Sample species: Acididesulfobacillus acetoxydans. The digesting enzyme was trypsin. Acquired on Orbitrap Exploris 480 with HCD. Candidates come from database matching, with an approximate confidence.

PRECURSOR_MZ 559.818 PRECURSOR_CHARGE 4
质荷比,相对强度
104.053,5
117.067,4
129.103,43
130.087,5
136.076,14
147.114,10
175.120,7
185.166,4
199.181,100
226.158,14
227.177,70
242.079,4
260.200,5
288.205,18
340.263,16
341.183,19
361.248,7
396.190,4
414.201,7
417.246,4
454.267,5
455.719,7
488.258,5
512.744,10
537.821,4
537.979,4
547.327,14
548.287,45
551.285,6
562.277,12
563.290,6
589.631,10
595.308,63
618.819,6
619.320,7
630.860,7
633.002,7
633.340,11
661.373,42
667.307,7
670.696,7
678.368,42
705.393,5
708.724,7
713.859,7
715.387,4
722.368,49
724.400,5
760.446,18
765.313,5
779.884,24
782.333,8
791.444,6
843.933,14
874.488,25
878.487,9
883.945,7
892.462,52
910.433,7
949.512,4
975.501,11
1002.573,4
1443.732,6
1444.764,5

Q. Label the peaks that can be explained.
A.
y1 +R	175.120
y2 +I	288.205
y3 +E	417.246
y4 +M	548.287
y5 +I	661.373
y6 +V	760.446
y7 +N	874.488
y8 +K	1002.573
y12	1443.732
y12^2+	722.368
y13^2+ +D	779.884
y14^2+ +K	843.933
y15^2+ +P	892.462
y15^3+	595.308
y16^3+ +L	633.002
y17^3+ +L	670.696
b2 +IL	227.177
b3 +L	340.263
y12-NH3^2+	713.859
y15-NH3^2+	883.945
a2	199.181
PK internal	226.158
PKD internal	341.183
LPKD internal	454.267
PKDPND internal	667.307
Imm-M	104.053
y16^3+ M+1	633.340

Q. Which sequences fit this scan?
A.
1) ILLLPKDPNDDKNVIMEIR (prob. 99%)

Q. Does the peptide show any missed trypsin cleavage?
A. The count is 2, after K6 and K12.

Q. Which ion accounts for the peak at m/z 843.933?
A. The ion y14^2+ accounts for m/z 843.933: the last 14 residues (KDPNDDKNVIMEIR), charge 2+.

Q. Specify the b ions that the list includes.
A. b2 and b3.